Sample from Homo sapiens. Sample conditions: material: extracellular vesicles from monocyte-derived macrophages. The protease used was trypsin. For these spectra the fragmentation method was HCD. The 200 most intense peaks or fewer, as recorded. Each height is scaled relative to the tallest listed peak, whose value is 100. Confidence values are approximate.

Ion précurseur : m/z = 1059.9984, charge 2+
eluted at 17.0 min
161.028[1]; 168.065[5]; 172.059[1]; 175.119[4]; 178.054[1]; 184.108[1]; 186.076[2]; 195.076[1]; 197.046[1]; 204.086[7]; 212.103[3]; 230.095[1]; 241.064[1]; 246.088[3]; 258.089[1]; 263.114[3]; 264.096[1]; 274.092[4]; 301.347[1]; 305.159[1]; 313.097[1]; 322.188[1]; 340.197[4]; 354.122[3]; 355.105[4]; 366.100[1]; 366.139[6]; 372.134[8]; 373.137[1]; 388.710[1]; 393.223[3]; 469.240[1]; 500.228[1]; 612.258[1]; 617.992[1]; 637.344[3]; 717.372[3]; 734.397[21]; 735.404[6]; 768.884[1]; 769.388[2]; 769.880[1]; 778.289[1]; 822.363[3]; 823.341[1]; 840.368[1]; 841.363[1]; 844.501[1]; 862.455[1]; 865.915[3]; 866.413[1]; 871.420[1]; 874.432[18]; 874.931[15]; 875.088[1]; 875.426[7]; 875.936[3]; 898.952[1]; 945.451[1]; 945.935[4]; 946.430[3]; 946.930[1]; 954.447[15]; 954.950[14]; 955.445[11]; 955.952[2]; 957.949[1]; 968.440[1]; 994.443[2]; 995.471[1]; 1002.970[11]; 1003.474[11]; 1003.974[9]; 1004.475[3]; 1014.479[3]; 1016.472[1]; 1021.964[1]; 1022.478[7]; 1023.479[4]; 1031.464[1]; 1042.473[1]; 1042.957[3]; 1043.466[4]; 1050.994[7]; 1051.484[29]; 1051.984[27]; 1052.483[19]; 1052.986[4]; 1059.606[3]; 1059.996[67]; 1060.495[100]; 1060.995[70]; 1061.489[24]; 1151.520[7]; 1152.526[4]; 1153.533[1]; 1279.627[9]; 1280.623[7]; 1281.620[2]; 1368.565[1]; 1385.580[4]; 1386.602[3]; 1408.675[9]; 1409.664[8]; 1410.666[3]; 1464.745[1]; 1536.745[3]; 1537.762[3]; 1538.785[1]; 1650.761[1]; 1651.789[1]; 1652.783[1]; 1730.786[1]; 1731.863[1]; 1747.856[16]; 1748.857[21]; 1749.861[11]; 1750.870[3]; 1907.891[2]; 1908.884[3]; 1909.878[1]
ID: NPC(cam)PNKEKEC(cam)QPPFAFR (99%)
PTMs: carbamidomethylation on C3 and carbamidomethylation on C10; Chemical formula: C92H139N27O27S2; Calculated mass: 2117.9775 Da; Matched intensity: 88%; Observed mass: 2117.982 Da
Peak labels: y1 175.119, a2 184.108, b2-NH3 195.076, b2 212.103, internal PC(cam)-CO 230.095, internal PC(cam) 258.089, y2-NH3 305.159, y2 322.188, internal PNK 340.197, b3-H2O 354.122, b3-NH3 355.105, b3 372.134, b3 13C 373.137, y3 393.223, internal PNKE 469.240, internal C(cam)PNK 500.228, y5 637.344, y6-NH3 717.372, y6 734.397, y6 13C 735.404, y12++ 768.884, b7-H2O 822.363, b7-NH3 823.341, b7 840.368, y7 862.455, y14-NH3++ 865.915, y14-NH3++ 13C 866.413, y14++ 874.432, y14++ 13C 874.931, y14++ 13C2 875.426, y15-H2O++ 945.451, y15-NH3++ 945.935, y15-NH3++ 13C 946.430, y15-NH3++ 13C2 946.930, y15++ 954.447, y15++ 13C 954.950, y15++ 13C2 955.445, y15++ 13C3 955.952, y16++ 1002.970, y16++ 13C 1003.474, y16++ 13C2 1003.974, y16++ 13C3 1004.475, y8 1022.478, y8 13C 1023.479, parent-H2O++ 1050.994, parent-NH3++ 1051.484, parent-NH3++ 13C 1051.984, parent-NH3++ 13C2 1052.483, parent-NH3++ 13C3 1052.986, parent++ 1059.996, parent++ 13C 1060.495, parent++ 13C2 1060.995, parent++ 13C3 1061.489, y9 1151.520, y9 13C 1152.526, y9 13C2 1153.533, y10 1279.627, y10 13C 1280.623, y10 13C2 1281.620, b11-NH3 1368.565, b11 1385.580, y11 1408.675, y12 1536.745, y14 1747.856, y14 13C 1748.857, y14 13C2 1749.861, y14 13C3 1750.870, y15 1907.891, y15 13C 1908.884, y15 13C2 1909.878